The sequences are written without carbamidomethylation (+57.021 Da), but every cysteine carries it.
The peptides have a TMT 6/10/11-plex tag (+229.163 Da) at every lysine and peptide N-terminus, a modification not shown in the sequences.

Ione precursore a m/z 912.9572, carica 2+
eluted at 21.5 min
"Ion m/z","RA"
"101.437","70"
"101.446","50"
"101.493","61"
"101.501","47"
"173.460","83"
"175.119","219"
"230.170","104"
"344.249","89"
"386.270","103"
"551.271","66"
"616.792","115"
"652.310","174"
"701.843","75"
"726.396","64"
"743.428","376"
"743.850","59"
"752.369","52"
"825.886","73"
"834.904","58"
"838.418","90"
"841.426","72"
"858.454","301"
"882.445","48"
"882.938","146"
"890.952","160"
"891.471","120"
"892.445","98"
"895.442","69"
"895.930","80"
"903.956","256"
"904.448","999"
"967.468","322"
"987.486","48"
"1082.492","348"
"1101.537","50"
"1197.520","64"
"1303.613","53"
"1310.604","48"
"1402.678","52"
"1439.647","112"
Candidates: {"REIDDENMAVTFR": 0.99}
Explained intensity: 77%
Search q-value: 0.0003
Source protein: MLP-like protein 328 (MLP328, Q9ZVF3)
Residues: 73-85
Organism: Arabidopsis thaliana
Neutral mass: 1823.900 Da
Order not shown by the fragments: none
Assignments: 904.448 -> p-NH3++; 743.428 -> b4; 1082.492 -> y9; 967.468 -> y8; 858.454 -> b5; 903.956 -> p-H2O++; 175.119 -> y1; 652.310 -> b9++; 616.792 -> b8++; 1439.647 -> y12; 230.170 -> tag ion; 386.270 -> b1; 838.418 -> y7; 701.843 -> b10++; 841.426 -> b5-NH3; 551.271 -> b7++; 726.396 -> b4-NH3; 1197.520 -> y10; 743.850 -> b11-NH3++; 1303.613 -> b9; 752.369 -> b11++; 1402.678 -> b10; 1101.537 -> b7; 1310.604 -> y11; 987.486 -> b6

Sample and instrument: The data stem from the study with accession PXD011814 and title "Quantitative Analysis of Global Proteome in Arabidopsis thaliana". Derived from Arabidopsis thaliana. The sample: material: seedling. Digestion was done with trypsin. MS/MS on Q Exactive, fragmentation by HCD.